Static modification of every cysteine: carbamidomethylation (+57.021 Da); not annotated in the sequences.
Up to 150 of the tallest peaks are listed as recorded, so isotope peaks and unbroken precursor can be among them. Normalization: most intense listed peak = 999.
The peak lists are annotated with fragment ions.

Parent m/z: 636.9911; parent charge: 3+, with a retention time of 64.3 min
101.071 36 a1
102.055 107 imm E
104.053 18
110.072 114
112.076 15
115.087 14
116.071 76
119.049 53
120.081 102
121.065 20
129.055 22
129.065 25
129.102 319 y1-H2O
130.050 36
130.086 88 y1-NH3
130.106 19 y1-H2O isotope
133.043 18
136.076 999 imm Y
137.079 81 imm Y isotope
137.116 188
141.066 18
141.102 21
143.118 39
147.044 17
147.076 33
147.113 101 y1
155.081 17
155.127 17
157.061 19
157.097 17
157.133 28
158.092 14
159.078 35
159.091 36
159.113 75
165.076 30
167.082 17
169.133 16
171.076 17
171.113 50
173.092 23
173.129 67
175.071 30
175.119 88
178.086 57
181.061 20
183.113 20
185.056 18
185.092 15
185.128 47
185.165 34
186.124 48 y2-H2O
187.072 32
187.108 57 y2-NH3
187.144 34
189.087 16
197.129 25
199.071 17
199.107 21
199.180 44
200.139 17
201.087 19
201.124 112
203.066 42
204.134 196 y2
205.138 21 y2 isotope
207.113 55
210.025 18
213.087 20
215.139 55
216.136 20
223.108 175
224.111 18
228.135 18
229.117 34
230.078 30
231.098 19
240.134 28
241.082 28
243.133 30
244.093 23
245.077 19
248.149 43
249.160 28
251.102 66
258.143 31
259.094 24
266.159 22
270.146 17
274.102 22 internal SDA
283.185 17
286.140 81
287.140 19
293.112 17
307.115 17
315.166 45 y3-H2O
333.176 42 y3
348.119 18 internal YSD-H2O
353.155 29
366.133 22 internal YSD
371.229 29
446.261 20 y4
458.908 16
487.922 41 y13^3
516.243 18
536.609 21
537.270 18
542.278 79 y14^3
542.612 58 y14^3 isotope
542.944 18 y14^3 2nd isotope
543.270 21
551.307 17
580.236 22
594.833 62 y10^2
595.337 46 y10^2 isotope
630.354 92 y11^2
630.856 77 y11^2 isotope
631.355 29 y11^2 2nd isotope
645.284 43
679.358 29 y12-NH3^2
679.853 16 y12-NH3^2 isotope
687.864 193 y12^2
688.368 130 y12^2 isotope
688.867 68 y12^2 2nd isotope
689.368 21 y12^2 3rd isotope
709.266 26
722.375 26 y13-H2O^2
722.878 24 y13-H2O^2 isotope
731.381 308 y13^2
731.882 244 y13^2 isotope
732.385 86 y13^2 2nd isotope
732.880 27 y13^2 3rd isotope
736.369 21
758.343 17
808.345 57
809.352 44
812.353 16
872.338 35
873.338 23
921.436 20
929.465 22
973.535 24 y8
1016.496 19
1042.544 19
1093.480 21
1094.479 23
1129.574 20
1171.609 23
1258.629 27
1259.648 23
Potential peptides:
1. QRYSDASKLREEIEGK [fairly high]
Mods: none | Molecular formula: C80H133N25O29 | Share of listed intensity explained: 52% | Bonds covered: 10 of 15 | Protein match: Periostin (POSTN, Q15063) | Residues whose order the peaks leave open: Q1-R2, S7-K8, L9-E12

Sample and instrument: Sample species: Homo sapiens. Sample conditions: material: breast tumour tissue (FFPE) spiked with super-SILAC mix. Tandem mass spectra were obtained by HCD.